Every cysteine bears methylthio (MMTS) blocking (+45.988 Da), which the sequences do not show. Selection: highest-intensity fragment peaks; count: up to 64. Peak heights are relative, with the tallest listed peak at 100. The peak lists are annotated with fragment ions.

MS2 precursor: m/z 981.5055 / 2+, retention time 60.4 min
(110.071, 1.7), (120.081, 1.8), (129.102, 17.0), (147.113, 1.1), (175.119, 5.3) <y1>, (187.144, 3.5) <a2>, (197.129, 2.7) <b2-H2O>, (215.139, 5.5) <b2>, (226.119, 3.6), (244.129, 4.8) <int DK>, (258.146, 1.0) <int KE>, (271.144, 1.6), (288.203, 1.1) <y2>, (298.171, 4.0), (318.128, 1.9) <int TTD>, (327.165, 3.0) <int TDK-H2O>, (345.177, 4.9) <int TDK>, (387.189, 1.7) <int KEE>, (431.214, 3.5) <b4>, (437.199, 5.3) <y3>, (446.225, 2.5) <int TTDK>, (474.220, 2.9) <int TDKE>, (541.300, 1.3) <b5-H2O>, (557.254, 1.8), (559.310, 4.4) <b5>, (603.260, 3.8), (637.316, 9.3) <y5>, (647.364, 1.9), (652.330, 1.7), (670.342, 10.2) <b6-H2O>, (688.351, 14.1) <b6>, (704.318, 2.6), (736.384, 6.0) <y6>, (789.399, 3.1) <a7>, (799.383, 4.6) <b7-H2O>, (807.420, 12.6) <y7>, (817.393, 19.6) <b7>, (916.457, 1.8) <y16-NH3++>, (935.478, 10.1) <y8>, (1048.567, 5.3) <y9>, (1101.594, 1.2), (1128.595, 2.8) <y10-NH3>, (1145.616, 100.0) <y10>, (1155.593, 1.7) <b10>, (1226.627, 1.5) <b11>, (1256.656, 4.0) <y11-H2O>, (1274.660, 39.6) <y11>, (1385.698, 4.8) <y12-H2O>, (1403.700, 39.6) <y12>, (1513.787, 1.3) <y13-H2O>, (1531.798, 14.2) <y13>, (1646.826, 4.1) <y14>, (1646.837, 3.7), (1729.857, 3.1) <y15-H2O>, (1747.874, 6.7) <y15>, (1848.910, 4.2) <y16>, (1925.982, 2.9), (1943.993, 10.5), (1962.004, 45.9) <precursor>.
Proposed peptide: LTTDKEEPLQAVTVCLR
Chance of being right: 99%
Calculated mass: 1960.9962 Da
Mass error: +0.1 ppm
Bond coverage: 15 of 16
Protein: Pentraxin family member (EOD39_13705, A0A662YMV0)
Order not fixed by the main ion series: T13-V14

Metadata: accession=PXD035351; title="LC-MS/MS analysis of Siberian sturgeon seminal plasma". In terms of species, the sample is from Acipenser baerii. Recorded for this sample: material: seminal plasma; treatment: LH-RH injection. The proteins had been digested by trypsin. Note that the instrument was Orbitrap Exploris 480.